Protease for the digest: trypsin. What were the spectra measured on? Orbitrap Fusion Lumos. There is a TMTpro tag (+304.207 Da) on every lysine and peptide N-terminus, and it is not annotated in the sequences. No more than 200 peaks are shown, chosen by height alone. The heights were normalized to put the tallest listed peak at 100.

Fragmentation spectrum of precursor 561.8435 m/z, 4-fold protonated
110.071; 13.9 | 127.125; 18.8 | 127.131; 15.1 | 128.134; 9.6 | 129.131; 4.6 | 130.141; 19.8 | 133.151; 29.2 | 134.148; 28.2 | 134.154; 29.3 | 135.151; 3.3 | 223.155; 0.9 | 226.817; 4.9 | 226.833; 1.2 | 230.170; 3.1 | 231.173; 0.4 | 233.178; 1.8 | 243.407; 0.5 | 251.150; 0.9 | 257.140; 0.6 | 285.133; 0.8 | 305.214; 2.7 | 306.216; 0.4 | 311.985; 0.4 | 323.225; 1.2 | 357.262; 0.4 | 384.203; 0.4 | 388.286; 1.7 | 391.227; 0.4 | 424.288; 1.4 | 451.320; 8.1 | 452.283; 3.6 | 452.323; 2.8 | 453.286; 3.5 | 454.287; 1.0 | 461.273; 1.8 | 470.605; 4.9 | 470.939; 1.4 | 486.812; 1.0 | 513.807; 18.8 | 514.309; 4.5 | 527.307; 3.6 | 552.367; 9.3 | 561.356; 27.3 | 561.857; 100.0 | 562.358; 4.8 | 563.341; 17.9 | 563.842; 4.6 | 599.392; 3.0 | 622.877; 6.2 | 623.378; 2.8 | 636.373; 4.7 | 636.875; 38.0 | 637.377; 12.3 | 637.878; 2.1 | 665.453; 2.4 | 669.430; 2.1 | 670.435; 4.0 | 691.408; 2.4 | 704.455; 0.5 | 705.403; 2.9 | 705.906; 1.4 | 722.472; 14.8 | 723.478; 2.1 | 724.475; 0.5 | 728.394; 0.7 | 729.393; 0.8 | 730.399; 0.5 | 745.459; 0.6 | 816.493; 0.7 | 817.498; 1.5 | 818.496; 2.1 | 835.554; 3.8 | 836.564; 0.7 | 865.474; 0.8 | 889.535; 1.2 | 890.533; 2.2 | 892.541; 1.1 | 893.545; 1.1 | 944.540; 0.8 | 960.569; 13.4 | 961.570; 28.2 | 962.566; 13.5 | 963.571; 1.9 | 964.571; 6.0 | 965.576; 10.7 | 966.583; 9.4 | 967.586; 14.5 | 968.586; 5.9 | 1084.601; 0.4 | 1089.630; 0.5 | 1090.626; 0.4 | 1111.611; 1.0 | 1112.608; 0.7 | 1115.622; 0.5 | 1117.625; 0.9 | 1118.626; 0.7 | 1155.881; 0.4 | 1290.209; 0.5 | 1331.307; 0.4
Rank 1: SKSDVFHLGLTK, 99%
Modifications: only the fixed ones | Theoretical neutral mass: 2243.3459 Da | Precursor error: -0.5 ppm | Explained intensity: 49% | Cleavages seen: 7 of 11 | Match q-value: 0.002 | Stretches of unproven order: S1-D4, V5-F6
Assignments: 451.320 = y1; 552.367 = y2; 665.453 = y3; 722.472 = y4; 835.554 = y5; 486.812 = y6^2; 513.807 = b4^2; 636.875 = b6^2; 705.403 = b7^2; 470.605 = b7^3; 527.307 = b9^3; 704.455 = y4-18; 223.155 = int(HL-28); 251.150 = int(HL); 257.140 = int(FH-28); 285.133 = int(FH); 384.203 = int(VFH); 110.071 = immonium H; 305.214 = tag ion; 127.125 = reporter; 127.131 = reporter; 128.134 = reporter; 129.131 = reporter; 130.141 = reporter; 133.151 = reporter; 134.148 = reporter; 134.154 = reporter; 135.151 = reporter; 306.216 = tag ion iso1; 452.323 = y1 iso1; 470.939 = b7^3 iso1; 514.309 = b4^2 iso1; 637.377 = b6^2 iso1; 637.878 = b6^2 iso2; 705.906 = b7^2 iso1; 723.478 = y4 iso1; 836.564 = y5 iso1